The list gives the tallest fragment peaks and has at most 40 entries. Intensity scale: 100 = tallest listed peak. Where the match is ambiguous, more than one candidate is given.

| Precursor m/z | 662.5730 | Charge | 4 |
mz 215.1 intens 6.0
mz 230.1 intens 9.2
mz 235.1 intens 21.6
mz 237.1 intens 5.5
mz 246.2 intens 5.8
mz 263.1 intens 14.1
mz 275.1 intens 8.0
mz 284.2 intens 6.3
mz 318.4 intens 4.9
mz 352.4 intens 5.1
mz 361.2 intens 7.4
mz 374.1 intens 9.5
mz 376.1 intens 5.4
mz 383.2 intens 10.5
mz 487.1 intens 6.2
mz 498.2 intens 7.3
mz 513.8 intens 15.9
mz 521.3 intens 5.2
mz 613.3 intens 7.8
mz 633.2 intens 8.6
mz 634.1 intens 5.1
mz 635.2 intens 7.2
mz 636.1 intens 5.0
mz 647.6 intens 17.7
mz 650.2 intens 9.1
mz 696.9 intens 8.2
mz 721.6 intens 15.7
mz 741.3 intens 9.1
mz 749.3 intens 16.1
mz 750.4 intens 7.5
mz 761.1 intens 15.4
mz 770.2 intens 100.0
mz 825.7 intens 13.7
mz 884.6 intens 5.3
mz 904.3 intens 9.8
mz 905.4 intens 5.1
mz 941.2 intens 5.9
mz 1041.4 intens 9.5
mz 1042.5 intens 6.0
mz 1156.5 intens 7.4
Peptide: VYIC[+57.0215]NVMTQPGETLHYTAADHVK
Estimated confidence: 0.99
Also possible: none close
Formula: C116H179N31O36S2
Theoretical neutral mass: 2646.2570 Da
Error: +2.2 ppm
Explained intensity: 66%
Backbone bonds with an ion: 14 of 22
Protein's organism: Bacillus subtilis
Measured neutral mass: 2646.263 Da
Assignments:
246.2 y2
383.2 y3
498.2 y4
741.3 y7
904.3 y8
1041.4 y9
521.3 y9^2
721.6 y13^2
770.2 y14^2
513.8 y14^3
884.6 y16^2
263.1 b2
376.1 b3
650.2 b5
749.3 b6
696.9 b12^2
633.2 b5-NH3
235.1 a2
750.4 b6 M+1
905.4 y8 M+1
1042.5 y9 M+1

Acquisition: Sample: Bacillus subtilis subsp. subtilis NCIB 3610 = ATCC 6051 = DSM 10. Recorded for this sample: strain: NCIB 3610; material: pellicle biofilm cells; time: 32 h. The digesting enzyme was trypsin. The fragmentation method was HCD. Fragments were measured at unit resolution, so match them within 0.5 m/z.